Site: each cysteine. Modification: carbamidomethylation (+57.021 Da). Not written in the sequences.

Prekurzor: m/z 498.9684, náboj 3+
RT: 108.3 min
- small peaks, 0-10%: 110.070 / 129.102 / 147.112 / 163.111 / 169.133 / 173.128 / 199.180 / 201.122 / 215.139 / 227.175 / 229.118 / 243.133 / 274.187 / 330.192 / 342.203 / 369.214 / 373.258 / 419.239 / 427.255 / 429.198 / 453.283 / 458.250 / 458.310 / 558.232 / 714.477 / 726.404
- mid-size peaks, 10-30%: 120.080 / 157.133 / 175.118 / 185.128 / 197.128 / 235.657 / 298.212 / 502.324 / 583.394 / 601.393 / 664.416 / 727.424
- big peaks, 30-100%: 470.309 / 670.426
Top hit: LALLEADVSLPVVR [near certain, 99%]
Mods: none | Formula: C68H119N17O20 | Theoretical neutral mass: 1493.8817 Da | Mass error: +1.1 ppm | Explained intensity: 66% | Cleavages seen: 9 of 13 | Neutral mass: 1493.883 Da | Residues whose order the peaks leave open: L1-A2, L4-D7
Fragment ions: 470.309 (y(4)) | 670.426 (y(6)) | 175.118 (y(1)) | 235.657 (y(4)^2) | 157.133 (a(2)) | 298.212 (b(3)) | 185.128 (b(2)) | 197.128 (PV internal) | 583.394 (y(5)) | 215.139 (LE-CO internal) | 453.283 (y(4)-NH3) | 243.133 (LE internal) | 373.258 (y(3)) | 726.404 (b(7)) | 201.122 (SL internal) | 199.180 (LL-CO internal) | 169.133 (PV-CO internal) | 427.255 (ALLE internal) | 429.198 (LEAD internal) | 274.187 (y(2)) | 227.175 (LL internal) | 173.128 (SL-CO internal)

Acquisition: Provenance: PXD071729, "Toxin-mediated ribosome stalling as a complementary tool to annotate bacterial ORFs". Sample source (organism): Mycobacterium tuberculosis H37Rv. Digestion: trypsin. The data come from Orbitrap Eclipse.